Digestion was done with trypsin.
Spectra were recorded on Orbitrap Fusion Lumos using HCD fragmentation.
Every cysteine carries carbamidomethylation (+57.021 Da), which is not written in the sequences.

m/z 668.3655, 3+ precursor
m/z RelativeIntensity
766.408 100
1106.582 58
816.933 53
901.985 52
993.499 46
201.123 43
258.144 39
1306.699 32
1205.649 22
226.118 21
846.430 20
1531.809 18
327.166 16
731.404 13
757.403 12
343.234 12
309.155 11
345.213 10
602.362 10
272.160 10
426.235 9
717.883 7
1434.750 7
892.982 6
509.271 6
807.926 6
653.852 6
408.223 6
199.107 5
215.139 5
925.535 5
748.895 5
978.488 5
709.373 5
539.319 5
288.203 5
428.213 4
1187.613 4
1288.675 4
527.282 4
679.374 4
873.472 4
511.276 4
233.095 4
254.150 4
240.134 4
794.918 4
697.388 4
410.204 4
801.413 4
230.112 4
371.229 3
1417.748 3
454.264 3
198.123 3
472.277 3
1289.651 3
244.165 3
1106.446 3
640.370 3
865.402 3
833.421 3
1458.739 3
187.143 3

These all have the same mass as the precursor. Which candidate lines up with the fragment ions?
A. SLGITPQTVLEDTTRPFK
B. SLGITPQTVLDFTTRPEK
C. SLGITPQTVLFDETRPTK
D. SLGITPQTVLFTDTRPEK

C
The matched b and y ions number 17 for A, 18 for B, 21 for C and 18 for D.

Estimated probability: 99%
What each peak is: int(IT-CO) (187.143); int(PQ-CO) (198.123); int(TP) (199.107); b2+ (201.123); int(IT) (215.139); int(PQ) (226.118); int(QT) (230.112); b3-H2O+ (240.134); int(GIT-H2O) (254.150); b3+ (258.144); int(GIT) (272.160); int(TPQ-H2O) (309.155); int(TPQ) (327.166); a4+ (343.234); y3+ (345.213); b4+ (371.229); int(PQTV) (426.235); int(TPQT) (428.213); b5-H2O+ (454.264); b5+ (472.277); int(PQTVL) (539.319); y5+ (602.362); y11++ (653.852); b7-H2O+ (679.374); b7+ (697.388); y12-NH3++ (709.373); y12++ (717.883); y6+ (731.404); y13-H2O++ (757.403); y13++ (766.408); y14-H2O++ (807.926); y14++ (816.933); y7+ (846.430); y15++ (873.472); y16-H2O++ (892.982); y16++ (901.985); y8+ (993.499); y9+ (1106.582); y10+ (1205.649); y11+ (1306.699); y12+ (1434.750); y13+ (1531.809)